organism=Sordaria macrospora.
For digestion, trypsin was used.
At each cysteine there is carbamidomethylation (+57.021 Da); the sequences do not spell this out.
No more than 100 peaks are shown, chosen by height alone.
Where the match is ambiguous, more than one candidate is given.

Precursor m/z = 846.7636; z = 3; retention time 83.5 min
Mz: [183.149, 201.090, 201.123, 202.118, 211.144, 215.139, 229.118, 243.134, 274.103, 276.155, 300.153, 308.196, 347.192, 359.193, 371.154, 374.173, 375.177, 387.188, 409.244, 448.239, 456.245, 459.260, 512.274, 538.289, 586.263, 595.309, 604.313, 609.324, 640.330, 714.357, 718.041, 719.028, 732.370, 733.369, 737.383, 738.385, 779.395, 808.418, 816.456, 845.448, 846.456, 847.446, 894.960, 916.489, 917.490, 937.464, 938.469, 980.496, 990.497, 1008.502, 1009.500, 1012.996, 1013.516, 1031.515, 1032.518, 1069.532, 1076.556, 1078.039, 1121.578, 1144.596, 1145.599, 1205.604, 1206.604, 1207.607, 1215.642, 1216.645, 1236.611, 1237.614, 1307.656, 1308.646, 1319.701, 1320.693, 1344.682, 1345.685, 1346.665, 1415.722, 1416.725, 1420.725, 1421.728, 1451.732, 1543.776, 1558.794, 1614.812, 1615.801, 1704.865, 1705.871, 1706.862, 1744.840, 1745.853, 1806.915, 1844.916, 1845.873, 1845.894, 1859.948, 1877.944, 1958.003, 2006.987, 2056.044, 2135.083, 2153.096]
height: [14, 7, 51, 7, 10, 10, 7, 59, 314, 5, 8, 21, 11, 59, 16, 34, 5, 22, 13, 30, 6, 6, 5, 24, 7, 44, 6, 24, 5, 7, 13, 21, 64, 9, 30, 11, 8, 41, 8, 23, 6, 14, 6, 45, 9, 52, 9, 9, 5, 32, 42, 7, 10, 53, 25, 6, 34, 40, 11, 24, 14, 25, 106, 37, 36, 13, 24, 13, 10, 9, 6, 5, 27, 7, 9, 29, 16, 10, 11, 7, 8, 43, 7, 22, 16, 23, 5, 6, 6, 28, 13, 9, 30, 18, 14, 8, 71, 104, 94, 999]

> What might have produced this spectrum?
SADIPPITEAQAEALDALHFTAEK
Confidence in the match: very high

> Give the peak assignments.
274.10 = b3, 2135.08 = y20-NH3, 732.37 = y6, 359.19 = a4, 1031.52 = y9, 916.49 = y8, 595.31 = y5, 1215.64 = y11, 1076.56 = y20²⁺, 448.24 = y4, 1415.72 = y13, 1806.92 = b18, 1344.68 = y12, 1032.52 = y9 isotope, 1144.60 = y10, 538.29 = internal PPITE, 609.32 = internal PPITEA, 387.19 = b4, 308.20 = internal IPP, 1416.73 = y13 isotope, 1145.60 = y10 isotope, 1216.65 = y11 isotope, 1844.92 = y17, 409.24 = internal PPIT, 347.19 = y3, 1013.52 = y9-H2O, 733.37 = y6 isotope, 917.49 = y8 isotope, 1543.78 = y14, 1958.00 = y18, 714.36 = y6-H2O, 1614.81 = y15, 1345.69 = y12 isotope, 640.33 = internal PITEAQ, 512.27 = internal PITEA, 276.16 = y2

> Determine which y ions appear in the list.
y2, y3, y4, y5, y6, y8, y9, y10, y11, y12, y13, y14, y15, y17, y18 and y20.

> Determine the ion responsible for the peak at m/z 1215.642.
The signal at m/z 1215.642 is annotated y11: the last 11 residues (ALDALHFTAEK), charge 1+.

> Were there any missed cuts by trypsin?
None.